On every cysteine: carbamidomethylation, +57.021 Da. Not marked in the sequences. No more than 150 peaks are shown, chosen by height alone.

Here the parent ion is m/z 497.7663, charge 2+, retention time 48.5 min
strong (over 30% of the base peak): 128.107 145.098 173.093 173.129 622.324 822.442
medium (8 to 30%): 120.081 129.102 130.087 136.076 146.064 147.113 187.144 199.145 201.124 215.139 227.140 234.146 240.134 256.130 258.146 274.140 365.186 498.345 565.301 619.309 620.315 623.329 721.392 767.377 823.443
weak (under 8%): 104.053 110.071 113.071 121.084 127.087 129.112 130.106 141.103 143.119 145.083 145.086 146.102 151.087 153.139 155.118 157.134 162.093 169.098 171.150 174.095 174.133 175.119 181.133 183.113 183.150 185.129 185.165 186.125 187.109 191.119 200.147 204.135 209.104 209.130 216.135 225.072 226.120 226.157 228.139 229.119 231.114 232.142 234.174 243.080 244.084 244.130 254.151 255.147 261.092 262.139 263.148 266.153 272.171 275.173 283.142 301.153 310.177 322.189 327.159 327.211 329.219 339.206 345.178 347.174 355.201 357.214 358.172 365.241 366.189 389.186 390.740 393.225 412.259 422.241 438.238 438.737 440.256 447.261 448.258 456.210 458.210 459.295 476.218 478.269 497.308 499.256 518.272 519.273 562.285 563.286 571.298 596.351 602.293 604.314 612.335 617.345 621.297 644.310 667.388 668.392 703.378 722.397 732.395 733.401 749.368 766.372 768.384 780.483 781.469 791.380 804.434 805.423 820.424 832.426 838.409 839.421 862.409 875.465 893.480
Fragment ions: 147.113 is y1; 234.146 is y2; 365.186 is y3; 478.269 is y4; 565.301 is y5; 622.324 is y6; 721.392 is y7; 822.442 is y8; 893.480 is y9; 173.093 is b2; 274.140 is b3; 129.102 is y1-H2O; 130.087 is y1-NH3; 216.135 is y2-H2O; 347.174 is y3-H2O; 604.314 is y6-H2O; 703.378 is y7-H2O; 804.434 is y8-H2O; 875.465 is y9-H2O; 438.238 is y9-H2O^2+; 256.130 is b3-H2O; 355.201 is b4-H2O; 612.335 is b7-H2O; 145.098 is a2; 173.129 is int TV-CO; 183.113 is int TV-H2O; 201.124 is int TV; 226.120 is int VGS-H2O; 240.134 is int TVG-H2O; 244.130 is int VGS; 258.146 is int TVG; 345.178 is int TVGS; 357.214 is int VGSI; 389.186 is int GSIM; 104.053 is M immonium; 130.106 is y1-H2O iso1; 146.102 is a2 iso1; 174.095 is b2 iso1; 174.133 is int TV-CO iso1; 366.189 is y3 iso1; 438.737 is y9-H2O^2+ iso1; 623.329 is y6 iso1; 722.397 is y7 iso1; 823.443 is y8 iso1
Potential peptides:
#1 TATVGSIMSK (prob. 99%)
Modified residues: none
Calculated mass: 993.5165 Da
Backbone bonds with an ion: 9 of 9
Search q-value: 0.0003
Protein: Phosphate carrier protein, mitochondrial (733022, Q1HPL2)
Residues: 288-297
Species: Bombyx mori
Order not fixed by the main ion series: none
Looks chimeric with: TLLAHAIAGK [z=2] - 204.135 is y2; 215.139 is b2; 275.173 is y3; 459.295 is y5; 596.351 is y6; 667.388 is y7

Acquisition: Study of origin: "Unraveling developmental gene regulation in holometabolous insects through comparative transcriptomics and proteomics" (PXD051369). Species sampled: Bombyx mori. The sample: material: whole animal; time: pupa, day 3 post-pupation; stage: pupa. enzyme=trypsin. How were the spectra acquired? On Orbitrap Exploris 480, using HCD.